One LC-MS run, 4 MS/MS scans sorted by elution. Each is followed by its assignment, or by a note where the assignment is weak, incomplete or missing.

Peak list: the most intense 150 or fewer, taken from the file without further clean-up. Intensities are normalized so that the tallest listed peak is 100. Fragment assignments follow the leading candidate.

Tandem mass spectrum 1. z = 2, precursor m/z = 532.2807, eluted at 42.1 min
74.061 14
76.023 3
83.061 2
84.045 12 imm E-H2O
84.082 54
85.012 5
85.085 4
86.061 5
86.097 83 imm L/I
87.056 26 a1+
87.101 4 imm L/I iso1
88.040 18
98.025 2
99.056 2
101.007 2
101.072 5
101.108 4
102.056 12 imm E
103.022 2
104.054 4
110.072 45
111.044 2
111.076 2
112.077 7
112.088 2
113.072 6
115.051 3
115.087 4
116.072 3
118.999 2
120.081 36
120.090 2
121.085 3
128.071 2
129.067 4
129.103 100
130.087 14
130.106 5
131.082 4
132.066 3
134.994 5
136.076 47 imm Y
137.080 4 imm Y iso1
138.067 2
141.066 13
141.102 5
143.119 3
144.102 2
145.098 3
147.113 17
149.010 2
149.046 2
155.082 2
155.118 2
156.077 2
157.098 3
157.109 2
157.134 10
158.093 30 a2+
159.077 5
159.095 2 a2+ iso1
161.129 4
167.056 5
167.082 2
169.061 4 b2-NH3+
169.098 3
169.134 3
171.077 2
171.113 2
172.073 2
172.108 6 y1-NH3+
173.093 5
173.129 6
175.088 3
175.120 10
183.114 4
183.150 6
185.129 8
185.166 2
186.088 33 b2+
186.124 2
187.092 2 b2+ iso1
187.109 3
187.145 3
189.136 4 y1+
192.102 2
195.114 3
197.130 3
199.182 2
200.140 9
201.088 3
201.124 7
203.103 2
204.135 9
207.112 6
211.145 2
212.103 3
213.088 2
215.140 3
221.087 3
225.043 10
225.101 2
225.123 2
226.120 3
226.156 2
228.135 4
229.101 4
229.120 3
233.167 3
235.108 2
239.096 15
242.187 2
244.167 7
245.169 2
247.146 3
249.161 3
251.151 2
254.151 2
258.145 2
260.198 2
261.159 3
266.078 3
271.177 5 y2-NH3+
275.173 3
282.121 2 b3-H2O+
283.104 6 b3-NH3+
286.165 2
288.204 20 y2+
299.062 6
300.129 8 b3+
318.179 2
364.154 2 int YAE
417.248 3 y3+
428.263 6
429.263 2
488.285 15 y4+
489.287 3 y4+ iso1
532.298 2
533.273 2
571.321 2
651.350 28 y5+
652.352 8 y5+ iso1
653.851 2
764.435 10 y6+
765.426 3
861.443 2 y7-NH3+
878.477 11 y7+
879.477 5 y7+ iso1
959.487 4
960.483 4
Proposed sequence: NANIYAEVR(me)
Match confidence: strong
Intensity explained: 36% | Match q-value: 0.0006 | Residues the ladder does not order: N1-A2

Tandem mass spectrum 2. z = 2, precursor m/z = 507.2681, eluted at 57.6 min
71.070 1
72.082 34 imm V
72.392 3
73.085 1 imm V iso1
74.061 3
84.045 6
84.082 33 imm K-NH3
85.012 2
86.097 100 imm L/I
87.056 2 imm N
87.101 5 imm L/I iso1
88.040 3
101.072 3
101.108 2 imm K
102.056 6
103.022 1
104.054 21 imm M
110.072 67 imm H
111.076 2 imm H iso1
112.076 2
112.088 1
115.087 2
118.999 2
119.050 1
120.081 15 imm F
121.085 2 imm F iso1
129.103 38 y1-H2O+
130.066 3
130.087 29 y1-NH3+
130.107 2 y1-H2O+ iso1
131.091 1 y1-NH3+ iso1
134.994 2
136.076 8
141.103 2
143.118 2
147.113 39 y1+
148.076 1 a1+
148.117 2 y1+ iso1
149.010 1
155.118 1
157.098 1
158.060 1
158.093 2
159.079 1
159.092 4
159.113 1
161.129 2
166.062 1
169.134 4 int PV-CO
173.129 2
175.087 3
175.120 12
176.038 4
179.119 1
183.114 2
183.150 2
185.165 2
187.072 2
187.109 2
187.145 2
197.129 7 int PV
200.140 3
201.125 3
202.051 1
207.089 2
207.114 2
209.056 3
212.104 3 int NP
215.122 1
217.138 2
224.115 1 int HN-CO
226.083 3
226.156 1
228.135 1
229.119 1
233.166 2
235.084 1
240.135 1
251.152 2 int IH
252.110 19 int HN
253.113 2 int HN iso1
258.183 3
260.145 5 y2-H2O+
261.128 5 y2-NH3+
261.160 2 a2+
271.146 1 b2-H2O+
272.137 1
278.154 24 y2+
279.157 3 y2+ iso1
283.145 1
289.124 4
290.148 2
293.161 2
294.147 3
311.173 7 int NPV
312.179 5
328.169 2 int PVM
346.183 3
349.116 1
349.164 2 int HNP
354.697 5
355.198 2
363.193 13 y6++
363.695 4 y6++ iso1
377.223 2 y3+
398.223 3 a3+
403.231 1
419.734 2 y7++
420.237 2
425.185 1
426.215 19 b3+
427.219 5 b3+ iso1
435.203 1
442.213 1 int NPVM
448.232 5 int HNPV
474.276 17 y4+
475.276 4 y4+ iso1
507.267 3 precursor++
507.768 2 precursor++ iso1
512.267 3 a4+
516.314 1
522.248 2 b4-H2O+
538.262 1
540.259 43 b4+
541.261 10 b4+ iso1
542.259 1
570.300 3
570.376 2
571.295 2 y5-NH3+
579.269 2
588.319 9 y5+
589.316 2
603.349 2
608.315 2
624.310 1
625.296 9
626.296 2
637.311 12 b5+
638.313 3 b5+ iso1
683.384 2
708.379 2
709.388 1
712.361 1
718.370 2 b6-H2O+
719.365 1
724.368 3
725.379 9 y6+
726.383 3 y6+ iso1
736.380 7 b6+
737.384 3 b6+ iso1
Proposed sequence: (fo)-FIHNPVMK
Match confidence: strong
Intensity explained: 76% | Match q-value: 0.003 | Residues the ladder does not order: none

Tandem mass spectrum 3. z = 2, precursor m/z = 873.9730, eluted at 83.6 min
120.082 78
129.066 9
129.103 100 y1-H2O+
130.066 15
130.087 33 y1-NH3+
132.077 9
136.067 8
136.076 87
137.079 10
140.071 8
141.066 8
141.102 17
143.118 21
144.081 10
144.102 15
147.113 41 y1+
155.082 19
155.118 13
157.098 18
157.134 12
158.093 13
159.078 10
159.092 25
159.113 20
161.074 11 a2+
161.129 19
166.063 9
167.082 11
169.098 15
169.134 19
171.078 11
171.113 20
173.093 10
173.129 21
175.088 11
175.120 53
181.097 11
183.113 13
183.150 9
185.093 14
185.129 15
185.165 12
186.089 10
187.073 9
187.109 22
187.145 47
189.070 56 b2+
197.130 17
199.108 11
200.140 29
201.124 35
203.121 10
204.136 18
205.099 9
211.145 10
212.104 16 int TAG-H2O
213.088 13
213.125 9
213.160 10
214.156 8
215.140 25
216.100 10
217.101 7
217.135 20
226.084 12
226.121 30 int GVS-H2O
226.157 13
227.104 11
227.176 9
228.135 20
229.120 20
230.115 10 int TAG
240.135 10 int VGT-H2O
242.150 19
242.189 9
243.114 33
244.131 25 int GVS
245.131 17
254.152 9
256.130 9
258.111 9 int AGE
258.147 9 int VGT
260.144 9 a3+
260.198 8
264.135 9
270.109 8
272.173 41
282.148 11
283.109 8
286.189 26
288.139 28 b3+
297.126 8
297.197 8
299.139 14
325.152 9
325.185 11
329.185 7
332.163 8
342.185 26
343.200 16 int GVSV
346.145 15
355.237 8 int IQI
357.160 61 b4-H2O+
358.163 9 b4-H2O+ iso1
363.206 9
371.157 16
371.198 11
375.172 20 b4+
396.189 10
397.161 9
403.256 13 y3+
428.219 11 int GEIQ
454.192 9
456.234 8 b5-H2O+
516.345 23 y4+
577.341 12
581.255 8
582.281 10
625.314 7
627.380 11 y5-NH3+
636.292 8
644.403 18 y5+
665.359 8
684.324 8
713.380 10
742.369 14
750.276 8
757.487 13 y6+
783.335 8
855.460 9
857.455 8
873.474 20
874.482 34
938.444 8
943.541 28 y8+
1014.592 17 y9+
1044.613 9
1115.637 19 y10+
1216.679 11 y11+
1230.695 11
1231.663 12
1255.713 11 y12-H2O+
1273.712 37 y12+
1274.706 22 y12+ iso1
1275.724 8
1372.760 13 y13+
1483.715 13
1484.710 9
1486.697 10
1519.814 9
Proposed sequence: MGVSVGTTAGEIQILE(me)K
Match confidence: strong
Intensity explained: 30% | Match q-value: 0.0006 | Residues the ladder does not order: M1-G2, G10-E11, L15-E16

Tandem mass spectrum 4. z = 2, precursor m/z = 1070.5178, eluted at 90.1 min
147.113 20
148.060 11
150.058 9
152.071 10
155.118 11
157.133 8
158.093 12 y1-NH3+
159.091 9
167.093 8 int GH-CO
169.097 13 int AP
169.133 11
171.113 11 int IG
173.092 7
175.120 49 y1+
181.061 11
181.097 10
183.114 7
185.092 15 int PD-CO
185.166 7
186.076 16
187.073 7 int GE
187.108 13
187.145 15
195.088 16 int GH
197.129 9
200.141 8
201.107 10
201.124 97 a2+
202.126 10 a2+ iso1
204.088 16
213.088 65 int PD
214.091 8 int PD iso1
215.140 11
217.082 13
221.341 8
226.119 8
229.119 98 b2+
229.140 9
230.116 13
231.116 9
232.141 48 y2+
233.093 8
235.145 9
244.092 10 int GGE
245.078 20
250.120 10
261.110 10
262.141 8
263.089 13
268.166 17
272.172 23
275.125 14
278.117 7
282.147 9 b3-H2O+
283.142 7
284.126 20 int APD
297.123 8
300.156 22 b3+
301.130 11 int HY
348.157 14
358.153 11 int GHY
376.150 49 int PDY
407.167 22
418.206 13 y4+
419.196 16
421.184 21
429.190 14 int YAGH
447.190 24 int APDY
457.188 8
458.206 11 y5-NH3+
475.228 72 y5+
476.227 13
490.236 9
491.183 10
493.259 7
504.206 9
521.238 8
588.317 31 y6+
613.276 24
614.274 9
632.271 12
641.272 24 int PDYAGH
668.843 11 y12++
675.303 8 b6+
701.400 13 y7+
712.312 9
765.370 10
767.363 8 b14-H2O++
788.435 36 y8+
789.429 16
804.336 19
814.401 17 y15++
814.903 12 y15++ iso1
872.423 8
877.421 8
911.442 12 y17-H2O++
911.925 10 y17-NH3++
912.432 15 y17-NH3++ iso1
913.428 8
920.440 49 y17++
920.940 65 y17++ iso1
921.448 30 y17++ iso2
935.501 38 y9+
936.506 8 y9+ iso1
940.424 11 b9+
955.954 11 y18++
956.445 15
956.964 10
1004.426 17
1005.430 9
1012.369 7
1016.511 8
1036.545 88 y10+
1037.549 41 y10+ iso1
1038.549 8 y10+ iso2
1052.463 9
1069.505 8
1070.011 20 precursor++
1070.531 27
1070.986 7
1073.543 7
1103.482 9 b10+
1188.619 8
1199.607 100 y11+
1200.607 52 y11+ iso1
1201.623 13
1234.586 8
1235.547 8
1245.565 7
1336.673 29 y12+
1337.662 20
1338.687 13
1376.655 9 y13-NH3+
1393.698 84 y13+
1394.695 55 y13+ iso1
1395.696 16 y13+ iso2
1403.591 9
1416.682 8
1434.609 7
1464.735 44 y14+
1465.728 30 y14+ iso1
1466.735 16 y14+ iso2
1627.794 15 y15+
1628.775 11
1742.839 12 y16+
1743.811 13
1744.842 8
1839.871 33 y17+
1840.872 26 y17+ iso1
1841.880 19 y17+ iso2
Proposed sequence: DLAPDYAGHYTFSLIGGEGR selected as M+1
Match confidence: moderate
Alternatives: DLAPDYAGHYTFSLLGGEGR selected as M+1, very weak
Leucine and isoleucine cannot be told apart here.

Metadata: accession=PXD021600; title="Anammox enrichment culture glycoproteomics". Species in the dataset: Candidatus Kuenenia stuttgartensis and Candidatus Brocadia sapporoensis. The study characterises the surface-layer protein glycosylation of anammox bacteria, mainly Ca. Kuenenia stuttgartiensis, using a new untargeted glycoproteomics approach that bins glycan masses from high-resolution shotgun proteomics data. Enrichment culture biomass and a gel-isolated putative surface-layer protein of Ca. Brocadia sapporoensis were analysed. Bead-beating lysis, TCA precipitation, reduction/alkylation, trypsin digestion, HLB desalting, optional ZIC glycopeptide enrichment or in-gel digestion; nanoLC C18 on Q Exactive Plus, DDA top10 (MS2 17K or 140K resolution). Recorded for this sample: material: enrichment culture biomass. The peptides come from proteins digested with trypsin. The fragmentation method was HCD.